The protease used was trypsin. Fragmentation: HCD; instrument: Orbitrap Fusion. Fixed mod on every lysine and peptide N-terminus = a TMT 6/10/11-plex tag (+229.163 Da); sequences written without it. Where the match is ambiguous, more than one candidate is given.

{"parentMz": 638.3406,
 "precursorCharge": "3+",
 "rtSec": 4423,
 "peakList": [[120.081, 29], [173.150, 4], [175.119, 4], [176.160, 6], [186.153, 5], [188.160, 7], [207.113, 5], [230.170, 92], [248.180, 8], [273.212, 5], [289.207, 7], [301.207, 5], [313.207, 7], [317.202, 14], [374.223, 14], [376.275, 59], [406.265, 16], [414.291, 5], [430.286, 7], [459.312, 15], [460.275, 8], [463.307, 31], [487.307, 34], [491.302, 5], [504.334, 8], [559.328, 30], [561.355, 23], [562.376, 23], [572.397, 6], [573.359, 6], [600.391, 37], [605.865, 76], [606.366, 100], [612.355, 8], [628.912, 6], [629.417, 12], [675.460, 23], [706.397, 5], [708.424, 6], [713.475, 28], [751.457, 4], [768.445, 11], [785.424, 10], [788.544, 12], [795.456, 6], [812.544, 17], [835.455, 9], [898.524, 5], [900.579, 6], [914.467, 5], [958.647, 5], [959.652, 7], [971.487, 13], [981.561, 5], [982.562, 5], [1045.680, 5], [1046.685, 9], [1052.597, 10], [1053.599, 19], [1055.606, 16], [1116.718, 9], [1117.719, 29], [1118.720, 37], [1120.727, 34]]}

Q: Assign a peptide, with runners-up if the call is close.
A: {"SLEPEEGFSFGQK": "99%"}

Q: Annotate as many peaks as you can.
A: [(120.081, "imm. F"), (230.170, "tag ion"), (289.207, "a1"), (317.202, "b1"), (376.275, "y1"), (430.286, "b2"), (487.307, "y2-17"), (504.334, "y2"), (559.328, "b3"), (561.355, "y3"), (708.424, "y4"), (785.424, "b5"), (795.456, "y5"), (914.467, "b6"), (971.487, "b7")]